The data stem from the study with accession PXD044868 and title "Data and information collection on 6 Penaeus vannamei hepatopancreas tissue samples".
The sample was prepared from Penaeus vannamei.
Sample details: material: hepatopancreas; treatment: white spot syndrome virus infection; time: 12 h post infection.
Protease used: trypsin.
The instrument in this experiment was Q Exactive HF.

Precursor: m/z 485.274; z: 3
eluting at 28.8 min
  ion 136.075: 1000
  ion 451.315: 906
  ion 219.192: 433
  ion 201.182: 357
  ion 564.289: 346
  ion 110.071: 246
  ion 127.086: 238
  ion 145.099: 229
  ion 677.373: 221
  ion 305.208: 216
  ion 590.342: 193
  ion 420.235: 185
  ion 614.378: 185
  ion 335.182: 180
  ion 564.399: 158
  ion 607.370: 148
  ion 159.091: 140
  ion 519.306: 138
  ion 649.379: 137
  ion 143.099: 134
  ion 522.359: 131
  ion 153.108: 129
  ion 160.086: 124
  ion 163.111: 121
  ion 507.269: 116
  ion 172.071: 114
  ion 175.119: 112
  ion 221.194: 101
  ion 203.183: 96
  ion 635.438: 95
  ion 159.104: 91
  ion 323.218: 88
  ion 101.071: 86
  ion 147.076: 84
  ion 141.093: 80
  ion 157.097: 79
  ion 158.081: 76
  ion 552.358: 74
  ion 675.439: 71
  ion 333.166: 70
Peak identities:
451.32	y(1) +K[+304.2054]
614.38	y(2) +Y
507.27	b(2) +[+304.2054]-SD
564.29	b(3) +G
677.37	b(4) +I
649.38	a(4)
136.08	imm. Y
305.21	tag ion
Proposed sequence: [+304.2054]-SDGIYYK[+304.2054]
Reliability: 0.98
Could also be: none close
Modified residues: an iTRAQ 8-plex tag on the N-terminus and an iTRAQ 8-plex tag on K7
Calculated mass: 1452.8074 Da
Backbone bonds with an ion: 5 of 6
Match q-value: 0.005
Species: Penaeus vannamei
Order not fixed by the main ion series: S1-D2